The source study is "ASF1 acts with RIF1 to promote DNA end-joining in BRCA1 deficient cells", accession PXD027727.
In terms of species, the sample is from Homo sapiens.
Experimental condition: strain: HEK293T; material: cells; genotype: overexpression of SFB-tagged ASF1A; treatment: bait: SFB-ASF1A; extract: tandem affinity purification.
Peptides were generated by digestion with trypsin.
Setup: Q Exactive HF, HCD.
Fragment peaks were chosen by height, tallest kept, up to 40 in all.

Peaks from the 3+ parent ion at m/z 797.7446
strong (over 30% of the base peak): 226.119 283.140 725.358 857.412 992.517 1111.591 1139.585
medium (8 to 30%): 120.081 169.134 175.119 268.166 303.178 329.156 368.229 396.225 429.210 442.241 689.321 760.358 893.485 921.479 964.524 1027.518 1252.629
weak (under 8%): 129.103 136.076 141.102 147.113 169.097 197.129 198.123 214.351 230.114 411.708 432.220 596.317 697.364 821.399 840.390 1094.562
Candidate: RGDLPGEPVAFPQGLPAGAEEQR
Reliability: 0.99
Alternatives: none
Modified residues: none
Theoretical neutral mass: 2390.1979 Da
Explained intensity: 92%
Bond coverage: 15 of 22
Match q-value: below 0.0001
Species: Homo sapiens
Annotated peaks: 120.081 -> imm F, 141.102 -> int PA-CO, 169.097 -> int PA, 169.134 -> int PV-CO, 175.119 -> y1, 197.129 -> int PV, 198.123 -> int PQ-CO, 226.119 -> int PQ, 268.166 -> int LPG, 283.140 -> int PQG, 303.178 -> y2, 329.156 -> b3, 396.225 -> int PQGL, 411.708 -> b8^2, 429.210 -> y8^2, 432.220 -> y3, 442.241 -> b4, 596.317 -> b6, 689.321 -> y6, 697.364 -> a7, 725.358 -> b7, 760.358 -> y7, 840.390 -> y8-NH3, 857.412 -> y8, 893.485 -> a9, 921.479 -> b9, 964.524 -> a10, 992.517 -> b10, 1027.518 -> y10, 1111.591 -> a11, 1139.585 -> b11, 1252.629 -> y12